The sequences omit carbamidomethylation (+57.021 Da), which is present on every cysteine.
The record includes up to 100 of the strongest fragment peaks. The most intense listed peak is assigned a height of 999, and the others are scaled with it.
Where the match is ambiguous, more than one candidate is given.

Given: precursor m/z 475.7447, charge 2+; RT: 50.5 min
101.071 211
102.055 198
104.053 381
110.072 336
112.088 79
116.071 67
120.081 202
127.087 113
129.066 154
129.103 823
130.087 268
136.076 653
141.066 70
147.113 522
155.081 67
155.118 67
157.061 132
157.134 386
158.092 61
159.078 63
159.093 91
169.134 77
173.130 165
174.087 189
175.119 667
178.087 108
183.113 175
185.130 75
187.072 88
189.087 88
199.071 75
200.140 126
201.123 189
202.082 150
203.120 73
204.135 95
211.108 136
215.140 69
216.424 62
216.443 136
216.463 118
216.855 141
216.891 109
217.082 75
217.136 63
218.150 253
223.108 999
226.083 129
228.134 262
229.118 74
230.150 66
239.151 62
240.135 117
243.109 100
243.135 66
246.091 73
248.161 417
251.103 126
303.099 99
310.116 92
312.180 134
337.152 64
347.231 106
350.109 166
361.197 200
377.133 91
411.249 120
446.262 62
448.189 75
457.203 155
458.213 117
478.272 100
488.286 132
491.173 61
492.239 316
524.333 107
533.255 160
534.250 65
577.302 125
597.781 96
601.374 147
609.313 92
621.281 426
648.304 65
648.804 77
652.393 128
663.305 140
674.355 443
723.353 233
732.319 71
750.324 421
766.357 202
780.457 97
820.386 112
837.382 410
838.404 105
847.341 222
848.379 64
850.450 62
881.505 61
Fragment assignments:
* 147.113 = y1 +K
* 248.161 = y2 +T
* 347.231 = y3 +V
* 478.272 = y4 +M
* 609.313 = y5 +M
* 723.353 = y6 +N
* 228.134 = b2 +LN
* 129.103 = y1-H2O
* 130.087 = y1-NH3
* 230.150 = y2-H2O
* 211.108 = b2-NH3
* 200.140 = a2
* 104.053 = imm(M)
Putative peptide: LNNMMVTK [0.99]
Modified residues: none
Precursor error: +2.5 ppm
Share of listed intensity explained: 21%
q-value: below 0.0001
Protein match: Gamma-aminobutyric acid receptor subunit alpha-4 (GABRA4, P48169)
Residues: 119-126
Order not fixed by the main ion series: L1-N2

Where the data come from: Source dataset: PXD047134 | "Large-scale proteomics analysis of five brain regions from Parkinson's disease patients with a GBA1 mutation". Species sampled: Homo sapiens. Conditions of this sample: material: brain tissue; clinical group: idiopathic Parkinson's disease. Proteins were cut into peptides with trypsin. Recorded with HCD fragmentation (instrument: Q Exactive HF).